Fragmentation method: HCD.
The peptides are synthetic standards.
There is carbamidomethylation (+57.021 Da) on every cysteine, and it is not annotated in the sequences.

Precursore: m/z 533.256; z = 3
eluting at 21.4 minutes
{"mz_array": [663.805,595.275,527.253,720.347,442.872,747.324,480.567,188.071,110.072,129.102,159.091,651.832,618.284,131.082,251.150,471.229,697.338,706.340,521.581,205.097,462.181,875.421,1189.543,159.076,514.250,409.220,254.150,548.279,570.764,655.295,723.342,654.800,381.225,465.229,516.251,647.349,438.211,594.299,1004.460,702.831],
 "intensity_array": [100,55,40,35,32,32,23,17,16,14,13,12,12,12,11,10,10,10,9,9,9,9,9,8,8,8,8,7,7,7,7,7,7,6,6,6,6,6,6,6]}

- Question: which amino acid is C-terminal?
  Tryptophan, written W.

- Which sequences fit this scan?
  GTLHGQEKERPCW
Certainty: high
Alternative assignments: none

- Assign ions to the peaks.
  110.07 -> H immonium; 131.08 -> a2; 159.08 -> b2; 159.09 -> W immonium; 205.10 -> y1; 251.15 -> internal LH; 254.15 -> b3-H2O; 381.23 -> a4; 409.22 -> b4; 438.21 -> y6++; 442.87 -> y10+++; 462.18 -> y3; 480.57 -> y11+++; 514.25 -> y12+++; 527.25 -> precursor-H2O+++; 594.30 -> b6; 595.28 -> y9++; 618.28 -> y4; 654.80 -> y10-H2O++; 655.30 -> y10-NH3++; 663.81 -> y10++; 697.34 -> b12++; 720.35 -> y11++; 723.34 -> b7; 747.32 -> y5; 875.42 -> y6; 1004.46 -> y7; 1189.54 -> y9